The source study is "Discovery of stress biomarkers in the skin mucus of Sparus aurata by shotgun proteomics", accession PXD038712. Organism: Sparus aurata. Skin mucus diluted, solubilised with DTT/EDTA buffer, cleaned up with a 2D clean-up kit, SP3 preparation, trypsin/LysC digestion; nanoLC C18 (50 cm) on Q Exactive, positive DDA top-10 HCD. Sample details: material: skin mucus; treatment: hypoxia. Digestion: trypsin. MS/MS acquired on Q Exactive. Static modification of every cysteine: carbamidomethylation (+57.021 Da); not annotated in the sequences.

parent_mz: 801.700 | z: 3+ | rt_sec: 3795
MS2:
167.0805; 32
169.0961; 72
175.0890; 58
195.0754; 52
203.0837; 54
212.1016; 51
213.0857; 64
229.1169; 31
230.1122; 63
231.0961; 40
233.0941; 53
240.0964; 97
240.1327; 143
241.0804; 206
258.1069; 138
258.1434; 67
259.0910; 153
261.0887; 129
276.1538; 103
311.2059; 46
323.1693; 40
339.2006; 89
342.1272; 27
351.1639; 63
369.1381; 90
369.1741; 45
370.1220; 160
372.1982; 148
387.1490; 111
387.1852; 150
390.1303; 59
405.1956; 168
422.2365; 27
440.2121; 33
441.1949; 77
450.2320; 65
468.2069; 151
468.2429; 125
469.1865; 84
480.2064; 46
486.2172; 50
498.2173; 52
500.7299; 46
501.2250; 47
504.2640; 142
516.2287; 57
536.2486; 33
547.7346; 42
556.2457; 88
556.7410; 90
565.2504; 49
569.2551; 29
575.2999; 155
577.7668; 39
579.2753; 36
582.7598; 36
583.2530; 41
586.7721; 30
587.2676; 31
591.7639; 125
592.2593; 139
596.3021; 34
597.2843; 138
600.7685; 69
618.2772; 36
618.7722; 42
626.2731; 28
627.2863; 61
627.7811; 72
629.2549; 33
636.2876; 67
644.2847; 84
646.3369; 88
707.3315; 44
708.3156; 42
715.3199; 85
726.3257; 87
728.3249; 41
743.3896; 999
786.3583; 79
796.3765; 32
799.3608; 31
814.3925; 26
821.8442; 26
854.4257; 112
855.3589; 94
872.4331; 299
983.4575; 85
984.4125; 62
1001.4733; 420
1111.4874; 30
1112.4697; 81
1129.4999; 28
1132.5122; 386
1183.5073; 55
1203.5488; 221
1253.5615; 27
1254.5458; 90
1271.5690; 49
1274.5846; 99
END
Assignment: QEEVKEEEQAAMEEPAAVEEK
Estimated confidence: 99%
Competing matches: -
Modified residues: none
Chemical formula: C99H159N25O42S
Intensity explained: 80%
Backbone bonds with an ion: 15 of 20
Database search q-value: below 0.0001
Source protein: Keratin, type II cytoskeletal 8-like (LOC115583920, A0A671XHD7)
Residues: 578-598
Measured neutral mass: 2402.078 Da
Residues the ladder does not order: Q1-E2, K5-E8, E20-K21
Peak labels: 169.0961 internal PA | 175.0890 internal AM-CO | 203.0837 internal AM | 229.1169 internal EV | 230.1122 a2 | 231.0961 internal EE-CO | 233.0941 internal ME-CO | 240.0964 b2-H2O | 240.1327 internal PAA | 241.0804 b2-NH3 | 258.1069 b2 | 258.1434 y2-H2O | 259.0910 internal EE | 261.0887 internal ME | 276.1538 y2 | 339.2006 internal PAAV | 369.1381 b3-H2O | 369.1741 internal EPAA | 370.1220 b3-NH3 | 372.1982 y7(2+) | 387.1490 b3 | 387.1852 y3-H2O | 390.1303 internal MEE | 405.1956 y3 | 468.2069 b4-H2O | 468.2429 internal PAAVE | 469.1865 b4-NH3 | 486.2172 b4 | 501.2250 b8(2+) | 504.2640 y4 | 516.2287 internal KEEE | 556.2457 b9-H2O(2+) | 556.7410 b9-NH3(2+) | 565.2504 b9(2+) | 575.2999 y5 | 591.7639 b10-H2O(2+) | 592.2593 b10-NH3(2+) | 596.3021 b5-H2O | 597.2843 b5-NH3 | 600.7685 b10(2+) | 627.2863 b11-H2O(2+) | 636.2876 b11(2+) | 646.3369 y6 | 726.3257 b6-NH3 | 743.3896 y7 | 821.8442 b14-H2O(2+) | 854.4257 y8-H2O | 872.4331 y8 | 983.4575 y9-H2O | 984.4125 b8-NH3 | 1001.4733 y9 | 1111.4874 b9-H2O | 1112.4697 b9-NH3 | 1129.4999 b9 | 1132.5122 y10 | 1183.5073 b10-NH3 | 1203.5488 y11 | 1253.5615 b11-H2O | 1254.5458 b11-NH3 | 1271.5690 b11 | 1274.5846 y12